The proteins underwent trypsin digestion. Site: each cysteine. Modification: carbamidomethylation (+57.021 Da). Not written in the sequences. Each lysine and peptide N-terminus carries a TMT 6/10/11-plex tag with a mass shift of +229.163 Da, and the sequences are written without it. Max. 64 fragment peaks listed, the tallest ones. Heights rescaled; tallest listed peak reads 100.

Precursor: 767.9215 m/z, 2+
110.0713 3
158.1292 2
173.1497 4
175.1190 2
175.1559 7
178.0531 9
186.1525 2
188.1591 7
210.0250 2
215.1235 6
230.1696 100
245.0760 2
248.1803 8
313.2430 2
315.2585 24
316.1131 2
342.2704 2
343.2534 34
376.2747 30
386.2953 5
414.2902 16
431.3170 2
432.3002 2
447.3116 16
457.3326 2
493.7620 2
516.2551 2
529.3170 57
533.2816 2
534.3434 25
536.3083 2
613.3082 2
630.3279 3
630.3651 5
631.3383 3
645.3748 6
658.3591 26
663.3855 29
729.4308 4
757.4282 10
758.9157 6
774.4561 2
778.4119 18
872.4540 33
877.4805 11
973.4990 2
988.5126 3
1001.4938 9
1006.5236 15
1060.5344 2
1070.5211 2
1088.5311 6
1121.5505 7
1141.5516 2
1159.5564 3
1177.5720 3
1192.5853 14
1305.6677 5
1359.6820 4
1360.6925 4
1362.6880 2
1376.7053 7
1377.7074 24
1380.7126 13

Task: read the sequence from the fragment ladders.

Neutral mass 1533.828 Da (precursor m/z 767.9215, 2+).

y series from the C-terminal end, starting value H2O + H+ (19.018):
y1 376.2747: +357.2569 = K(+229.16)
y2 447.3116: +71.0369 = A
y3 534.3434: +87.0318 = S
y4 663.3855: +129.0421 = E
y5 778.4119: +115.0264 = D
y6 877.4805: +99.0686 = V
y7 1006.5236: +129.0431 = E
y8 1121.5505: +115.0269 = D
y9 1192.5853: +71.0348 = A
MH+ minus the last y ion: 342.25 = L/I with the terminal +229.16

The b series goes from the N-terminus, and its starting value is a proton (1.007):
b1 343.2534: +342.2461 = L/I with the terminal +229.16
b2 414.2902: +71.0368 = A
b3 529.3170: +115.0268 = D
b4 658.3591: +129.0421 = E
b5 757.4282: +99.0691 = V
b6 872.4540: +115.0258 = D
b7 1001.4938: +129.0398 = E
b8 1088.5311: +87.0373 = S
b9 1159.5564: +71.0253 = A
From the end of the b ladder to the whole peptide (MH+, less water): 357.27 = K(+229.16)

The peptide assignment is LADEVDESAK, for which the calculated mass is 1533.829 Da. The masses do not tell L from I, so that choice is not read from the ladders.

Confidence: secure
Interpreted peaks:
- cleaved tag, 230.17
- DE internal, 245.08
- a1+, 315.26
- ADE internal, 316.11
- b1+, 343.25
- y1+, 376.27
- a2+, 386.30
- b2+, 414.29
- y2+, 447.31
- b3+, 529.32
- y3+, 534.34
- a4+, 630.37
- y4-H2O+, 645.37
- b4+, 658.36
- y4+, 663.39
- a5+, 729.43
- b5+, 757.43
- precursor-H2O++, 758.92
- y5+, 778.41
- b6+, 872.45
- y6+, 877.48
- a7+, 973.50
- y7-H2O+, 988.51
- b7+, 1001.49
- y7+, 1006.52
- a8+, 1060.53
- b8-H2O+, 1070.52
- b8+, 1088.53
- y8+, 1121.55
- b9-H2O+, 1141.55
- b9+, 1159.56
- y9+, 1192.59